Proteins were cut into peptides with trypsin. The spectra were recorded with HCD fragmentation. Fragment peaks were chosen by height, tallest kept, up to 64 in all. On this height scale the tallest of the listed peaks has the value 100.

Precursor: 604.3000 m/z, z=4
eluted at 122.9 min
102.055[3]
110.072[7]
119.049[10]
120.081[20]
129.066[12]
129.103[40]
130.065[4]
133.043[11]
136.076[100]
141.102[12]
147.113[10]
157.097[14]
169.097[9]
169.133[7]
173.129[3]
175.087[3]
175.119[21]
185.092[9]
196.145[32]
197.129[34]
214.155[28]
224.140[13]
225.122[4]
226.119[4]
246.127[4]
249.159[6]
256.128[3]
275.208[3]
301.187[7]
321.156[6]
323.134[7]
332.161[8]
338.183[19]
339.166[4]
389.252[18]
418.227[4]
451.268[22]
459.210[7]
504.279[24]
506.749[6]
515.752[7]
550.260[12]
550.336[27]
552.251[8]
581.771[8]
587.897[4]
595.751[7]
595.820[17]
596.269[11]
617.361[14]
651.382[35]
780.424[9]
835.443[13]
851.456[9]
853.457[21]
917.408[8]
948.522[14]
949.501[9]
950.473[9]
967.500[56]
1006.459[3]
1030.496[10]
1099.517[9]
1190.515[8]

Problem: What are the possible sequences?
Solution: SPADQDRFIC(+57.02)IYPAYLN(+0.98)NKK - good, 90% / SPADQDRFIC(+57.02)IYPAYLNN(+0.98)KK - speculative, 5%
The doubt is over which residue is modified.

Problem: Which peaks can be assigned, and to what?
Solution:
mz,ion
120.081,Imm-F
129.103,y(1)-H2O
133.043,Imm-C(cam)
136.076,Imm-Y
147.113,y(1)
157.097,a(2)
185.092,b(2)
256.128,b(3)
275.208,y(2)
332.161,YPA internal
389.252,y(3)
459.210,b(8)^2+
504.279,y(4)
506.749,b(9)-H2O^2+
515.752,b(9)^2+
617.361,y(5)
780.424,y(6)
851.456,y(7)
917.408,b(8)
948.522,y(8)
1030.496,b(9)
1190.515,b(10)